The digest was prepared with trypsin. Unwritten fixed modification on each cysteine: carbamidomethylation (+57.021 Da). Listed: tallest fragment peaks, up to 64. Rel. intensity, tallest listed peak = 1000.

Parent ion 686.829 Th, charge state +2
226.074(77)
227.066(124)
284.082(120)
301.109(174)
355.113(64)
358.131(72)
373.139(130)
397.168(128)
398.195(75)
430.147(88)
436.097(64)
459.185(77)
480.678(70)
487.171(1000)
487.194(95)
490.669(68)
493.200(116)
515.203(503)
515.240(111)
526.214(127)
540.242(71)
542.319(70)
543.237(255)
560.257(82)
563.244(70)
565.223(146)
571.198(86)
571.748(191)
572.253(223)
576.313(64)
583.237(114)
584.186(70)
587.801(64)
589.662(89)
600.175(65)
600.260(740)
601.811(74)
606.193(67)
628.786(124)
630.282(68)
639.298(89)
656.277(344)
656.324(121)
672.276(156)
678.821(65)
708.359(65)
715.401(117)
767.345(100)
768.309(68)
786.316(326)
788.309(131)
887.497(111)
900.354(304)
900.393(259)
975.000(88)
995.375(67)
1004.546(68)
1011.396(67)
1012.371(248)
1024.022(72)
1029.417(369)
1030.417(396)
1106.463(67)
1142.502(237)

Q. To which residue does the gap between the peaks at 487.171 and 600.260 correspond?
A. The distance between the peaks is 113.089, which fits the residue mass of leucine or isoleucine (L/I), 113.084.

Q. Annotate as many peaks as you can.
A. b3 at 358.131 | b4 at 487.171 | b5 at 600.260 | b7 at 786.316 | b8 at 900.354 | b9 at 1029.417 | b10 at 1142.502 | b5-NH3 at 583.237 | b7-H2O at 768.309 | b9-H2O at 1011.396 | b9-NH3 at 1012.371 | internal GEN at 301.109 | b9 isotope at 1030.417

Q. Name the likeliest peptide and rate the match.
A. NQDEIGENELLV 99%

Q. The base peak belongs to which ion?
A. The peak at m/z 487.171 is b4: the first 4 residues (NQDE), charge 1+.

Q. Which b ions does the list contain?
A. b3, b4, b5, b7, b8, b9 and b10.

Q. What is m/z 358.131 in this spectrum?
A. Peak m/z 358.131 -> b3: the first 3 residues (NQD), charge 1+.